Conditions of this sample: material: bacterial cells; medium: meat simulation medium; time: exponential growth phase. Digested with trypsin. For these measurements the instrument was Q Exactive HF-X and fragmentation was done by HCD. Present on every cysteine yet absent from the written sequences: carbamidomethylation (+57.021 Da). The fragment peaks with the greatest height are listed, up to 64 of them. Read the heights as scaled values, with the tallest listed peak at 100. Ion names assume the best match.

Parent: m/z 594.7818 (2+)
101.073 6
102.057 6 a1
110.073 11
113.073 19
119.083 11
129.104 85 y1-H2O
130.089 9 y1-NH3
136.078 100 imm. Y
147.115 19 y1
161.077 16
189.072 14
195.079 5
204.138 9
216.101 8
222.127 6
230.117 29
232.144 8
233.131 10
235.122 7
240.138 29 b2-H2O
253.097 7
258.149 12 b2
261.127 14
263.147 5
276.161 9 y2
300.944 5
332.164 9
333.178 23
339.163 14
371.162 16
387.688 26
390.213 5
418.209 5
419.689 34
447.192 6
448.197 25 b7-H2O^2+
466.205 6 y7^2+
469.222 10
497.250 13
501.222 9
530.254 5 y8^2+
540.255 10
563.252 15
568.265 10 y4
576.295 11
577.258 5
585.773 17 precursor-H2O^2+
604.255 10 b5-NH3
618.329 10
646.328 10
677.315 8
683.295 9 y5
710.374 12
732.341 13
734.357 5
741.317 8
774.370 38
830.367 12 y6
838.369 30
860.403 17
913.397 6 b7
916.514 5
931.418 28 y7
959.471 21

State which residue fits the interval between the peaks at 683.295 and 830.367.
The peaks are 147.072 apart, matching phenylalanine (F) with residue mass 147.068.

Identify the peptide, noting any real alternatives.
  EKTFDYEEK (near certain, 99%)

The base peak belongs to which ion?
Assignment for m/z 136.078: imm. Y, i.e. the immonium ion of tyrosine.